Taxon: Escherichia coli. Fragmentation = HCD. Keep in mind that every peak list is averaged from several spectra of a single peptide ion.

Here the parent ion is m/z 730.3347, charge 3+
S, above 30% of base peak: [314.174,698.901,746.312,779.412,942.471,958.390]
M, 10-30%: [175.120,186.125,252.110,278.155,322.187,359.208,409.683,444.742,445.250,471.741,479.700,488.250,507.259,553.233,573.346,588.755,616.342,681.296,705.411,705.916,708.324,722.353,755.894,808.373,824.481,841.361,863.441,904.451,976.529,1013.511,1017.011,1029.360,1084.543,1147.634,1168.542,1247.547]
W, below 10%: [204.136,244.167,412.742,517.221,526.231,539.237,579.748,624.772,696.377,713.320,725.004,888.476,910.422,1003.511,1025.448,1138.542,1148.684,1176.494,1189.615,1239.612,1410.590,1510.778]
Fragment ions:
779.412: y6
746.312: b7
942.471: y7
958.390: b9
616.342: y5
1013.511: y8
359.208: y3
588.755: b11^2+
175.120: y1
488.250: y4
553.233: b10^2+
722.353: y12^2+
1084.543: y9
507.259: y8^2+
808.373: y14^2+
479.700: b9^2+
1247.547: b12
471.741: y7^2+
579.748: b11-18^2+
1176.494: b11
1410.590: b13
Best match: SQSRDGDPDFAAYYKEPSR (99%)
Calculated monoisotopic mass: 2187.9821 Da | Backbone bonds with an ion: 11 of 18